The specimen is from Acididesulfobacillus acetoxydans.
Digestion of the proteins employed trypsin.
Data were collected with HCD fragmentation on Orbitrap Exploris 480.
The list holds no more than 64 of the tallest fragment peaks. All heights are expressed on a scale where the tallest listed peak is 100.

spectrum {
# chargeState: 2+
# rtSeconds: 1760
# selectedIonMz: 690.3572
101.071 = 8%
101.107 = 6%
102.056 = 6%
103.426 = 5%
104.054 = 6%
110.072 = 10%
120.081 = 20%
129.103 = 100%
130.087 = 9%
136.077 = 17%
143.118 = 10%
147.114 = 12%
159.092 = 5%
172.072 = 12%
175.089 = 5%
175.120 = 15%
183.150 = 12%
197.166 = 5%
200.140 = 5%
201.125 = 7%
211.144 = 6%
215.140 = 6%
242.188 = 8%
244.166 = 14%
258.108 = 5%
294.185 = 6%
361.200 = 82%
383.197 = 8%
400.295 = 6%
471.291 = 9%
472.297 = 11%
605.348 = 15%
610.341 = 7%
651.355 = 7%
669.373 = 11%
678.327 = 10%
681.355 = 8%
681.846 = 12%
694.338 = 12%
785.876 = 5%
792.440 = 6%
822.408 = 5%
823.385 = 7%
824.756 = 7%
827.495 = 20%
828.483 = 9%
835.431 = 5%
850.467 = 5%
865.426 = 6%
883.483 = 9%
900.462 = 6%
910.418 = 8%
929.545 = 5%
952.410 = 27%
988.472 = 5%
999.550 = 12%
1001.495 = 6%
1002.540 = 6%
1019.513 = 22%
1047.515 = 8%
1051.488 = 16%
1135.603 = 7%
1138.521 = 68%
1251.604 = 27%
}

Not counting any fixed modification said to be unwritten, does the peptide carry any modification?
No modifications to list.

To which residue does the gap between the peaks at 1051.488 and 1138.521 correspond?
They sit 87.033 apart, and that matches serine (S) (residue mass 87.032).

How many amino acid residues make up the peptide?
Peptide length = 11 residues.

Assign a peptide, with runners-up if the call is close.
KLSVEEFADWR (high, 99%)

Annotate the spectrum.
  101.107 a1
  102.056 imm E
  120.081 imm F
  159.092 imm W
  175.120 y1
  201.125 int LS
  242.188 b2
  361.200 y2
  681.355 prec-18(2+)
  681.846 prec-17(2+)
  694.338 y5
  823.385 y6
  1001.495 b9-18
  1019.513 b9
  1051.488 y8
  1138.521 y9
  1251.604 y10